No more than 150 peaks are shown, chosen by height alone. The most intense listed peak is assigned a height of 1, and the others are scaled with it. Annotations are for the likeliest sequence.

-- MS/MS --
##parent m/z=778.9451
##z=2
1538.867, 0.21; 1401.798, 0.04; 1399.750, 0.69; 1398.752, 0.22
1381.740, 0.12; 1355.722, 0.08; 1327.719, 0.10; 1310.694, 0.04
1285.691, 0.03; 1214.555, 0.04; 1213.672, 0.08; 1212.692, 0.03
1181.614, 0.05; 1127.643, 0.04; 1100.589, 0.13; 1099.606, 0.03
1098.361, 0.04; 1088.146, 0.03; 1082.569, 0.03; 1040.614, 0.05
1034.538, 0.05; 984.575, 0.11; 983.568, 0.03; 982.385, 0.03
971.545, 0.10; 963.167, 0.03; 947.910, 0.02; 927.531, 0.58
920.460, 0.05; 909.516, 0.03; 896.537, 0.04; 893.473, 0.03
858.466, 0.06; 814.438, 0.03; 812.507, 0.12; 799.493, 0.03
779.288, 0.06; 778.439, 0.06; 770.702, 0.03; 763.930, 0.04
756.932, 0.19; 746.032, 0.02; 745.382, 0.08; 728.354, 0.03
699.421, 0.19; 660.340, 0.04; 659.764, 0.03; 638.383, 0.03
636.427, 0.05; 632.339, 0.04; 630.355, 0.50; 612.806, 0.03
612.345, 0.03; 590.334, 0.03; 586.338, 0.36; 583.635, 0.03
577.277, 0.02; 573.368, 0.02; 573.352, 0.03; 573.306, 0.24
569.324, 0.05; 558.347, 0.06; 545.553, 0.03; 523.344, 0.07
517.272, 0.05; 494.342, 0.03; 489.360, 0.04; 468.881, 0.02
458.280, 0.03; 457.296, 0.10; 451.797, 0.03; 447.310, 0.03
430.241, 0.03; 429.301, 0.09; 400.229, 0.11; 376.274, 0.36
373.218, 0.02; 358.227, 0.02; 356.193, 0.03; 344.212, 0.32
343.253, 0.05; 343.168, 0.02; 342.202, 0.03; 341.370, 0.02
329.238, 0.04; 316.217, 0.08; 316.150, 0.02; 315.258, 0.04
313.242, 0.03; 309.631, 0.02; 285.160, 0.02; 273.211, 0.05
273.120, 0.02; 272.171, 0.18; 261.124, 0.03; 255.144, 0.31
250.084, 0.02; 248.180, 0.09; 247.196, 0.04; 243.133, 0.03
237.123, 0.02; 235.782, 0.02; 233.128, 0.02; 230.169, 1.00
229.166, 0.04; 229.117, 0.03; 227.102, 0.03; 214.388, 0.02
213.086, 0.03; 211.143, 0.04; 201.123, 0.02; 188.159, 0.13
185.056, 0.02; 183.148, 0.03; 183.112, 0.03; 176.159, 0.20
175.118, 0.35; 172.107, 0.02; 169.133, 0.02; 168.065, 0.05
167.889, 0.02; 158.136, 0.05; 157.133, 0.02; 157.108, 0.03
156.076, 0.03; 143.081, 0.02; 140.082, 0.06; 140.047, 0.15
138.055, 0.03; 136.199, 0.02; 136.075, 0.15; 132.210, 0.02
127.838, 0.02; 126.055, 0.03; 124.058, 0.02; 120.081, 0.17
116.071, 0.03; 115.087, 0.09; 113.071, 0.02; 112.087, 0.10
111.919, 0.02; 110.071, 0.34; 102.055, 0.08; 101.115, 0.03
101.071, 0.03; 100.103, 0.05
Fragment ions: 175.118 y1 +R, 272.171 y2 +P, 373.218 y3 +T, 430.241 y4 +G, 517.272 y5 +S, 630.355 y6 +I, 745.382 y7 +D, 858.466 y8 +L, 971.545 y9 +I, 1100.589 y10 +E, 1213.672 y11 +L, 344.212 b1 +(+229.16)-N, 457.296 b2 +L, 586.338 b3 +E, 699.421 b4 +I, 812.507 b5 +L, 927.531 b6 +D, 1040.614 b7 +I, 1127.643 b8 +S, 157.108 y1-H2O, 255.144 y2-NH3, 356.193 y3-NH3, 612.345 y6-H2O, 728.354 y7-NH3, 909.516 b6-H2O, 316.217 a1, 429.301 a2, 558.347 a3, 316.150 int(DIS), 342.202 int(ILD), 102.055 E immonium, 112.087 R-NH3 immonium, 230.169 tag ion
Rank 1: (+229.16)-NLEILDISGTPR
Estimated confidence: near certain, 99%
Cleavages seen: 11 of 11
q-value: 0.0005
From protein: Protein zer-1 homolog-like C-terminal domain-containing protein (NEMVEDRAFT_v1g201840, A7RTB8)
Location: 264-275
Species: Nematostella vectensis
Order not fixed by the main ion series: none

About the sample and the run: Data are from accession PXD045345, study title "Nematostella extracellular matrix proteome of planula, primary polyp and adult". Sample from Nematostella vectensis. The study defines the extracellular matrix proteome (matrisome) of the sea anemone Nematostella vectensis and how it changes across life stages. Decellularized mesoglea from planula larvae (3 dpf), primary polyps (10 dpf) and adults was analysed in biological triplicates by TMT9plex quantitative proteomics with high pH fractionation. Sample details: material: decellularized mesoglea (extracellular matrix). Enzyme used for proteolysis: trypsin. Which instrument? Q Exactive.